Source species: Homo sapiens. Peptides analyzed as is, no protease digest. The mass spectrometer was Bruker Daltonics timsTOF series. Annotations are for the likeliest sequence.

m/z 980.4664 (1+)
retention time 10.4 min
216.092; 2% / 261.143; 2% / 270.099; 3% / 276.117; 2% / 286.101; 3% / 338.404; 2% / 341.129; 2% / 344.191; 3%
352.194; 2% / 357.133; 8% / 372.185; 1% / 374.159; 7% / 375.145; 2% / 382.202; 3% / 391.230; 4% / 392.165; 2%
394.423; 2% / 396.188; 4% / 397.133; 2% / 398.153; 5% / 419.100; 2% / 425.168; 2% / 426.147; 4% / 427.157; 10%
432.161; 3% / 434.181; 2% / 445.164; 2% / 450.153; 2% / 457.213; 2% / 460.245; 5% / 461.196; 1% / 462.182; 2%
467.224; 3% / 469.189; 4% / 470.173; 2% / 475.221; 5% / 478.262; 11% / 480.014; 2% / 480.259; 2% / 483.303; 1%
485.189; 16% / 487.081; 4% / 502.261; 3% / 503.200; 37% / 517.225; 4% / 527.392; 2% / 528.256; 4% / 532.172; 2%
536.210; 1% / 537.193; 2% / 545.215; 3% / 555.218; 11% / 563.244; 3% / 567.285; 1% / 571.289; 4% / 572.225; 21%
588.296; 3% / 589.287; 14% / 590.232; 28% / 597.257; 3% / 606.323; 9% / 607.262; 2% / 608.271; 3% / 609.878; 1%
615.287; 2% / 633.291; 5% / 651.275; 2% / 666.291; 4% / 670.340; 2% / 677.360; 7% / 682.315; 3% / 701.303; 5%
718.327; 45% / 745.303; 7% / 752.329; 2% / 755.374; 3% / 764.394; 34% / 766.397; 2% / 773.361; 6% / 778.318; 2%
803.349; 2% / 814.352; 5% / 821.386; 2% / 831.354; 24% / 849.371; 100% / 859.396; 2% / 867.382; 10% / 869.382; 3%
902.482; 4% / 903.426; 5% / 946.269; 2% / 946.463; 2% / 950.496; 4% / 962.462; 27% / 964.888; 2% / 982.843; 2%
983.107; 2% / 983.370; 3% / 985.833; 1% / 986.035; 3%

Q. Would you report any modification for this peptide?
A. No.

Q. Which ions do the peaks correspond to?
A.
391.230: y3 +KML
478.262: y4 +S
606.323: y5 +Q
677.360: y6 +A
764.394: y7 +S
375.145: b4
503.200: b5 +Q
590.232: b6 +S
718.327: b7 +K
849.371: b8 +M
460.245: y4-H2O
588.296: y5-H2O
589.287: y5-NH3
357.133: b4-H2O
485.189: b5-H2O
572.225: b6-H2O
701.303: b7-NH3
831.354: b8-H2O
276.117: a3
962.462: precursor-H2O
216.092: internal-QS
344.191: internal-QSK
374.159: internal-SAQS
475.221: internal-QSKM

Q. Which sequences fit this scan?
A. SESAQSKML [99%]

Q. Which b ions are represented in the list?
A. b4, b5, b6, b7 and b8.

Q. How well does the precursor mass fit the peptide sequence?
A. The theoretical value, m/z 980.4717, yields a relative error of -5.4 ppm.